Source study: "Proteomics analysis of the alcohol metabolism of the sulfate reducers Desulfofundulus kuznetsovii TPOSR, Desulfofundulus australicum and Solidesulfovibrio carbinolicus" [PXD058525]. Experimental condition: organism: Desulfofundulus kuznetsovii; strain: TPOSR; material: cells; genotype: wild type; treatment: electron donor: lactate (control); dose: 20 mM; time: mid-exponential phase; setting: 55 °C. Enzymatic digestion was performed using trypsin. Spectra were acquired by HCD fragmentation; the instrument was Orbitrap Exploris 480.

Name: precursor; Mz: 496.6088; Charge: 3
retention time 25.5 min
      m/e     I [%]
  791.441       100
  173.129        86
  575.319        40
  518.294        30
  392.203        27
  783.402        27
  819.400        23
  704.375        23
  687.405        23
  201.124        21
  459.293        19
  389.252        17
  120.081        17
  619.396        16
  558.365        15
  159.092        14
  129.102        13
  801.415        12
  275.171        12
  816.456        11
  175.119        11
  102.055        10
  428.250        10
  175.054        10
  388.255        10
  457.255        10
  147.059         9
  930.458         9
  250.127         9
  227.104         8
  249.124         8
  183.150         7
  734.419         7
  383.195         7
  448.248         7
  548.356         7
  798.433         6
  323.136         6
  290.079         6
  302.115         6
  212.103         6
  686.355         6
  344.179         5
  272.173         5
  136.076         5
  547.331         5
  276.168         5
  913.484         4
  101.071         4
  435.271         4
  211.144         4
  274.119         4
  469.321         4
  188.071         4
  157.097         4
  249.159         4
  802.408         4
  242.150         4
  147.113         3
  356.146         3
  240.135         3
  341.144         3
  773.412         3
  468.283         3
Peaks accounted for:
  147.113 y1
  275.171 y3
  388.255 y4
  459.293 y5
  558.365 y6
  687.405 y7
  457.255 y9++
  428.250 b4
  575.319 b5
  801.415 b7
  930.458 b8
  129.102 y1-H2O
  201.124 y2-NH3
  798.433 y8-H2O
  448.248 y9-H2O++
  783.402 b7-H2O
  392.203 b7-H2O++
  242.150 internal ALG
  356.146 internal PEE
  102.055 E immonium
  120.081 F immonium
Match: KLADFPEEVALGAK
How sure: 0.99
Alternative assignments: none
Elemental formula: C68H110N16O21; Precursor mass error: +1.0 ppm; Explained intensity: 37%; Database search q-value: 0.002; Observed mass: 1486.805 Da; Order not fixed by the main ion series: K1-D4, P6-E7, G12-A13